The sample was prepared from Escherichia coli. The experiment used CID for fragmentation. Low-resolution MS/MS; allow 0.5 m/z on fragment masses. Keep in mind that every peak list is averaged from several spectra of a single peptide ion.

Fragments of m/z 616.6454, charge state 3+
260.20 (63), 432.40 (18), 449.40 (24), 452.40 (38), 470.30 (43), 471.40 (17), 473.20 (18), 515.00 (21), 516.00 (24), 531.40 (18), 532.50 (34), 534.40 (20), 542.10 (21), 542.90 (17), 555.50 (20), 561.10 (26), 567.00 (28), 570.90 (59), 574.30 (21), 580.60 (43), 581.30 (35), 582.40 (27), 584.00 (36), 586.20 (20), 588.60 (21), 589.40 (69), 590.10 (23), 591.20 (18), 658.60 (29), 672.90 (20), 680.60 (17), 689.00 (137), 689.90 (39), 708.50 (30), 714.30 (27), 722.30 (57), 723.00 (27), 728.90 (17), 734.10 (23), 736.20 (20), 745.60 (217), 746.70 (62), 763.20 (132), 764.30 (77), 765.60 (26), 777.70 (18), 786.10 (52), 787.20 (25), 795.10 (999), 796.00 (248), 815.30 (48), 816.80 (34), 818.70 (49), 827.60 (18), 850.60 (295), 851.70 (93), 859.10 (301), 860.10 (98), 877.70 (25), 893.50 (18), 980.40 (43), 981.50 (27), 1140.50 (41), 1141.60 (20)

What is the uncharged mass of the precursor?
Neutral mass: 1846.914 Da; formula: (m/z − 1.00728) × 3.

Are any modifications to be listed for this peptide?
Yes, it has carbamidomethylation on C7 and oxidation on M10.

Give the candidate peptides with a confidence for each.
MQVLHVC(cam)SEM(ox)FPLLK (99%)

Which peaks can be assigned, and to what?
[(795.10, "y13²⁺ or b13²⁺"), (859.10, "y14²⁺"), (745.60, "y12²⁺"), (689.00, "y11²⁺"), (570.90, "y9²⁺"), (980.40, "y8"), (470.30, "y4"), (1140.50, "y9"), (708.50, "b6"), (981.50, "y8 iso1"), (1141.60, "y9 iso1"), (893.50, "y7"), (471.40, "y4 iso1")]

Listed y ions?
y4, y7, y8, y9, y11, y12 and y14.

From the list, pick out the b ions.
b6.

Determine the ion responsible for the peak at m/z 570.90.
Ion: y9²⁺. m/z: 570.90. Corresponds to the last 9 residues (CSEMFPLLK), charge 2+.